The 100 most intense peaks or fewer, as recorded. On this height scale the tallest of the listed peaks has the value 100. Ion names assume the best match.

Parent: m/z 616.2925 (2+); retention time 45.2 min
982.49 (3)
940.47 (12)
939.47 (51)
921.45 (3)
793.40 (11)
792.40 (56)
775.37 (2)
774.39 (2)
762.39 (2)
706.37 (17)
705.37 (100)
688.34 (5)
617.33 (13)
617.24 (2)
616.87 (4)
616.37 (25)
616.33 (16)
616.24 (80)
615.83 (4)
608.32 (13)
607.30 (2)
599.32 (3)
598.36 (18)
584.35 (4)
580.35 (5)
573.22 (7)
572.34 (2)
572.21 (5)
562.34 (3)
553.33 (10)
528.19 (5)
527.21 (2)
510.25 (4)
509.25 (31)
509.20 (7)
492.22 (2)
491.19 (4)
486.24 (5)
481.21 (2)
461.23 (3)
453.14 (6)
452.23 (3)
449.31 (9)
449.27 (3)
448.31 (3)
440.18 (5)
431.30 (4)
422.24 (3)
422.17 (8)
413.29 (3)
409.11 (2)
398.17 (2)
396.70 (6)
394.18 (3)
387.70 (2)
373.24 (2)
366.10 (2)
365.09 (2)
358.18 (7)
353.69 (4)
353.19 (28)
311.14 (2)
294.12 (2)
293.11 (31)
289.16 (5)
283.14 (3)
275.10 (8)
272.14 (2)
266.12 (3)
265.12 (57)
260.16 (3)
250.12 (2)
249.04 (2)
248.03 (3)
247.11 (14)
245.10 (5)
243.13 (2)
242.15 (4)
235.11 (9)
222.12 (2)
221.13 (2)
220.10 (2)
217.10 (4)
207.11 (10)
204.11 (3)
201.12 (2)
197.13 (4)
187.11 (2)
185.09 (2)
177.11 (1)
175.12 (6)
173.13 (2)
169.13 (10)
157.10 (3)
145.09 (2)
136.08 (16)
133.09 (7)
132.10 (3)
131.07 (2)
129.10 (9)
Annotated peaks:
| m/z | ion |
|---|---|
| 175.12 | y1 +R |
| 289.16 | y2 +N |
| 452.23 | y3 +Y |
| 509.25 | y4 +G |
| 608.32 | y5 +V |
| 705.37 | y6 +P |
| 353.19 | y6^2 |
| 792.40 | y7 +S |
| 396.70 | y7^2 |
| 939.47 | y8 +F |
| 293.11 | b2 +EY |
| 440.18 | b3 +F |
| 527.21 | b4 +S |
| 272.14 | y2-NH3 |
| 492.22 | y4-NH3 |
| 688.34 | y6-NH3 |
| 774.39 | y7-H2O |
| 775.37 | y7-NH3 |
| 387.70 | y7-H2O^2 |
| 921.45 | y8-H2O |
| 461.23 | y8-H2O^2 |
| 275.10 | b2-H2O |
| 422.17 | b3-H2O |
| 509.20 | b4-H2O |
| 265.12 | a2 |
| 129.10 | int. VG-CO |
| 157.10 | int. VG |
| 169.13 | int. PV-CO |
| 185.09 | int. SP |
| 197.13 | int. PV |
| 207.11 | int. FS-CO |
| 217.10 | int. FS-H2O |
| 235.11 | int. FS |
| 283.14 | int. YF-CO |
| 311.14 | int. YF |
| 398.17 | int. YFS |
| 136.08 | imm. Y |
| 266.12 | a2 iso1 |
| 294.12 | b2 iso1 |
| 353.69 | y6^2 iso1 |
| 510.25 | y4 iso1 |
| 706.37 | y6 iso1 |
| 793.40 | y7 iso1 |
| 940.47 | y8 iso1 |
Proposed peptide: EYFSPVGYNR
Conf.: high, 99%
Modifications: none
Calculated monoisotopic mass: 1230.5669 Da
Intensity explained: 63%
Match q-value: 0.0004

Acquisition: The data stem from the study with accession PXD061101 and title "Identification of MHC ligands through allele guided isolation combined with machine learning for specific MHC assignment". Material from Homo sapiens was analysed. Recorded for this sample: strain: LP-1; material: cell line MHC class I immunopeptides; extract: 20% acetonitrile C18 elution. Note that the peptides were measured with no protease digestion. Setup: Q Exactive, HCD.